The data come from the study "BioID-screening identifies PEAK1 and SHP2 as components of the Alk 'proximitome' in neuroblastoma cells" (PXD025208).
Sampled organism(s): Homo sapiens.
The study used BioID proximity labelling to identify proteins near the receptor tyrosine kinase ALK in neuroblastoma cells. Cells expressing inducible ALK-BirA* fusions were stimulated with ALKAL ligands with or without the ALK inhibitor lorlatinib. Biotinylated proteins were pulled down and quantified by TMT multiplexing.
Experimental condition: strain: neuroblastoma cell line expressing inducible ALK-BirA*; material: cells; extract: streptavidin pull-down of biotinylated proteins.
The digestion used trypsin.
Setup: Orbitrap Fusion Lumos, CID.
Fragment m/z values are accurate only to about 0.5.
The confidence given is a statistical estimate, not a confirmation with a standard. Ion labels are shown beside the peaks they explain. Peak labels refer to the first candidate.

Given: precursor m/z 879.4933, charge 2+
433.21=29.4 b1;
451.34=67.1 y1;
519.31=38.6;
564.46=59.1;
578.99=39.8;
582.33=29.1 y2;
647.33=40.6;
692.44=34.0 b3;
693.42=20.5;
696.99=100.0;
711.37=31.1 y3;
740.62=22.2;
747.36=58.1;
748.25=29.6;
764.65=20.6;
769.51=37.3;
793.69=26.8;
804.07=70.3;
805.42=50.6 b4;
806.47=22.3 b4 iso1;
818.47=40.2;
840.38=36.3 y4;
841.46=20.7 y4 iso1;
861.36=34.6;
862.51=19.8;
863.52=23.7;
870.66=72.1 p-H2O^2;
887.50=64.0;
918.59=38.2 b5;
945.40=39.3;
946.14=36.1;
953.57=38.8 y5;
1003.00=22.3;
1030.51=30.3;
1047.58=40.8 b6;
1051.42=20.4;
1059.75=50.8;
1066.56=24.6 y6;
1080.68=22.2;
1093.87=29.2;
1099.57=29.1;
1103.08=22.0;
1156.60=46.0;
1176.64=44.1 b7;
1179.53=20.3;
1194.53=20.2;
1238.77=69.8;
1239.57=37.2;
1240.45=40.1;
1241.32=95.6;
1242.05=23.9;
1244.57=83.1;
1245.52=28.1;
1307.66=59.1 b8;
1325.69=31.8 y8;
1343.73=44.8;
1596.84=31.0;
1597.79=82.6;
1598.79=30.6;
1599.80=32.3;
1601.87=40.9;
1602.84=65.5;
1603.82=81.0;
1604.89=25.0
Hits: {"(tmtpro)-QQMILEEMK(tmtpro)": 0.98}
Modified residues: a TMTpro tag on the N-terminus and a TMTpro tag on K9; Formula: C64[13C]14H134N14[15N]4O22S2; Mass error: +0.4 ppm; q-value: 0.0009; Precursor neutral mass: 1756.972 Da